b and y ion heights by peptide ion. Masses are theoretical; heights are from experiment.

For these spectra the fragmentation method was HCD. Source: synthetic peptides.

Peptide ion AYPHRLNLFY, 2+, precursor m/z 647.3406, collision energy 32
182.081 45 y1+
235.108 12 b2+
329.150 19 y2+
426.727 15 b7++
481.764 11 y7++
483.269 17 b8++
530.290 36 y8++
625.320 6 b5+
825.462 16 y6+
852.448 11 b7+
962.521 25 y7+
965.532 17 b8+
1059.573 100 y8+
1112.600 6 b9+

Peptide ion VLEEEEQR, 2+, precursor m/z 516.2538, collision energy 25
175.119 3 y1+
213.160 53 b2+
281.135 1 y4++
303.178 6 y2+
342.202 9 b3+
345.656 1 y5++
410.178 7 y6++
432.220 6 y3+
466.720 17 y7++
471.245 3 b4+
561.263 11 y4+
600.288 1 b5+
690.305 27 y5+
729.330 1 b6+
819.348 100 y6+
857.389 1 b7+
932.432 13 y7+

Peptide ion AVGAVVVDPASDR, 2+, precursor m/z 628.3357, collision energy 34
171.113 12 b2+
175.119 10 y1+
228.134 36 b3+
290.146 1 y2+
299.171 27 b4+
377.178 1 y3+
398.240 10 b5+
448.215 1 y4+
497.308 3 b6+
545.268 100 y5+
660.295 11 y6+
759.363 20 y7+
858.432 31 y8+
957.500 16 y9+
1028.537 2 y10+
1085.559 14 y11+